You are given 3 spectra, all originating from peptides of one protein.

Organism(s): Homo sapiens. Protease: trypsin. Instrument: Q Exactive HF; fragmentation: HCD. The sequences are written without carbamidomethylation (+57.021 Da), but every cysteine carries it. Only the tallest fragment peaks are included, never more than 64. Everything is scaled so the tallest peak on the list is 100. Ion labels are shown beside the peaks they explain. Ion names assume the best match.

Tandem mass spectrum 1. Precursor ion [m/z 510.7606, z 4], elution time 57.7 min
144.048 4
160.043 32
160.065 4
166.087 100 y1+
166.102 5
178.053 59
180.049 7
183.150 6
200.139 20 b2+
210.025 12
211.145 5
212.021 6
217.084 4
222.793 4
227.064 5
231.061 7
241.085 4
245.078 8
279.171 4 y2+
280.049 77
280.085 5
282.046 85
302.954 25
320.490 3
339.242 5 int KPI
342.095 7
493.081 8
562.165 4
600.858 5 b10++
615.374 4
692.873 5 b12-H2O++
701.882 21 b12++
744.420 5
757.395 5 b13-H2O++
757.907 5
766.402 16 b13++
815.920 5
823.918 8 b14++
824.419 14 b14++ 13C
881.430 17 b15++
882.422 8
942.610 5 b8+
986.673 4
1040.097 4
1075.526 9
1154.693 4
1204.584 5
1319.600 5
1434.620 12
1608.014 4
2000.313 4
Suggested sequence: AKKPIKYLEESDEDDLF
Posterior probability: 0.99

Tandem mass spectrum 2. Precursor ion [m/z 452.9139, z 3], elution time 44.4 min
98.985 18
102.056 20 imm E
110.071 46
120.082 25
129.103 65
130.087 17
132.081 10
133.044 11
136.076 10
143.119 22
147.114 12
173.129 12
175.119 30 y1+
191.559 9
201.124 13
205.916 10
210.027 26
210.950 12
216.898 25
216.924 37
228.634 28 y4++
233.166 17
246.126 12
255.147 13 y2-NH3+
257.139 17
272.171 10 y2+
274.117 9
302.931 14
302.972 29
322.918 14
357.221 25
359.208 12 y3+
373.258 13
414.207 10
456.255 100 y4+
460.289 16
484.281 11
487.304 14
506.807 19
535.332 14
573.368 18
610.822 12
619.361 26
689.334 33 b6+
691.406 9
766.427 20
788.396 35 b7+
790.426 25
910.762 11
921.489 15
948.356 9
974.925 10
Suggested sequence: KTQMAEVLPSPR
Posterior probability: 0.99

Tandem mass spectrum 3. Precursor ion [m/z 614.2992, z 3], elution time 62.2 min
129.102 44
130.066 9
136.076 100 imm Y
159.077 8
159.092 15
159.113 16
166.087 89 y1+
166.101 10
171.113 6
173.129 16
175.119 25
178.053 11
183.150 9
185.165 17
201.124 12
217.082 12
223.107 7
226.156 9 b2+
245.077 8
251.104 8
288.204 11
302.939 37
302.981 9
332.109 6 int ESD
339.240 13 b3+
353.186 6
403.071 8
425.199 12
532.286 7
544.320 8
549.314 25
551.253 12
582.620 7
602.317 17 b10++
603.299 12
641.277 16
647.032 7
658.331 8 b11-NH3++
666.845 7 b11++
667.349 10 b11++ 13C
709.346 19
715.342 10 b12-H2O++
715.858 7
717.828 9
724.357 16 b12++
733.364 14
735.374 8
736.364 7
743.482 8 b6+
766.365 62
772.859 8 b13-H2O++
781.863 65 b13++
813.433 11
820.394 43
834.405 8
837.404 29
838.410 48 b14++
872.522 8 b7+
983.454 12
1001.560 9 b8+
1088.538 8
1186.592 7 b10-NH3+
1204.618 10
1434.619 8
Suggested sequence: KPIKYLEESDEDDLF
Posterior probability: 0.99

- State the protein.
  DNA topoisomerase 2-alpha (TOP2A, P11388).